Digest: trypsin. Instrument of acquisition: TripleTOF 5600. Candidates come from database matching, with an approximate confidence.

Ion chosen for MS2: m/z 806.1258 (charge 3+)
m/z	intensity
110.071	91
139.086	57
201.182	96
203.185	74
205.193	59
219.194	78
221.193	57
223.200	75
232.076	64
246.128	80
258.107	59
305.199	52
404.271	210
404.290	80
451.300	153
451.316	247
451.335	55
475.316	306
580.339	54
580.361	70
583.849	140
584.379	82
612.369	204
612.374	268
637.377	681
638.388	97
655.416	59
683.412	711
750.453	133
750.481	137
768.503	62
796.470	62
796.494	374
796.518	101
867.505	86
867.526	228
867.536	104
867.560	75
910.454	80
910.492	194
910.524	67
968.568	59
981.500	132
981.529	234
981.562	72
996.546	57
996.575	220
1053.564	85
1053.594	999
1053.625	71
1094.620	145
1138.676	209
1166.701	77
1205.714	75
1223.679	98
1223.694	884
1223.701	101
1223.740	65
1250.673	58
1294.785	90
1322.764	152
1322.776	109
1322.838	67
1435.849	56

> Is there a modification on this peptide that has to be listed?
Yes, namely an iTRAQ 8-plex tag on the N-terminus, carbamidomethylation on C14 and an iTRAQ 8-plex tag on K18.

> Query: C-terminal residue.
Lysine, i.e. K.

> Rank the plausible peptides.
(itraq8)-VAHALAEGLGVIAC(cam)IGEK(itraq8) (confidence 99%)

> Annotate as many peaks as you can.
| m/z | ion |
|---|---|
| 110.071 | immonium H |
| 232.076 | int AC(cam) |
| 258.107 | int AEG |
| 451.316 | y_1 |
| 475.316 | b_2 |
| 580.361 | y_2 |
| 583.849 | b_9^2 |
| 584.379 | a_3 |
| 612.374 | b_3 |
| 637.377 | y_3 |
| 655.416 | a_4 |
| 683.412 | b_4 |
| 768.503 | a_5 |
| 796.494 | b_5 |
| 867.536 | b_6 |
| 910.492 | y_5 |
| 981.529 | y_6 |
| 996.575 | b_7 |
| 1053.594 | b_8 |
| 1094.620 | y_7 |
| 1223.701 | b_10 |
| 1322.776 | b_11 |
| 1435.849 | b_12 |

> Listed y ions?
y1, y2, y3, y5, y6 and y7.

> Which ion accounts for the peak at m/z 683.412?
The ion observed at m/z 683.412 is b_4. It represents the first 4 residues (VAHA), charge 1+.